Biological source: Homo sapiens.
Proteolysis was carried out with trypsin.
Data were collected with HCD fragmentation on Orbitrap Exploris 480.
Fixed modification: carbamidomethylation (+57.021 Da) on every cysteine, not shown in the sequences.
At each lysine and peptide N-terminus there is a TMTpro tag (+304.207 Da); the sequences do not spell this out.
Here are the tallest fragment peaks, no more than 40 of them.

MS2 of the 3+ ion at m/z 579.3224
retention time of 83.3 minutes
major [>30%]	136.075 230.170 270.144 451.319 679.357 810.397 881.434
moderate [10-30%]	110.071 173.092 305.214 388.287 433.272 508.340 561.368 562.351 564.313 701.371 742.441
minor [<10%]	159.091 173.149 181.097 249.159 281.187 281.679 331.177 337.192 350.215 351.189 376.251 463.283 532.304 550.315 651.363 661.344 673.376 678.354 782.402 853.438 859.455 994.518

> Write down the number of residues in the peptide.
A total of 10 residues.

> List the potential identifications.
ASSEMALYQK
Estimated probability: 99%

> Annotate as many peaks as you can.
136.075	immonium Y
281.679	y(2)-NH3++
305.214	cleaved tag
376.251	b(1)
451.319	y(1)
463.283	b(2)
532.304	b(3)-H2O
550.315	b(3)
561.368	y(2)-H2O
562.351	y(2)-NH3
651.363	a(4)
661.344	b(4)-H2O
679.357	b(4)
742.441	y(3)
782.402	a(5)
810.397	b(5)
853.438	a(6)
881.434	b(6)
994.518	b(7)

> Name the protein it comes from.
Mitochondrial inner membrane protein OXA1L (OXA1L, Q15070), residues 198 to 207.

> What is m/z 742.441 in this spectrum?
The peak at m/z 742.441 is assigned to y(3), which represents the last 3 residues (YQK), charge 1+.

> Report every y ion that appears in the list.
y1 and y3.

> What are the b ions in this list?
b1, b2, b3, b4, b5, b6 and b7.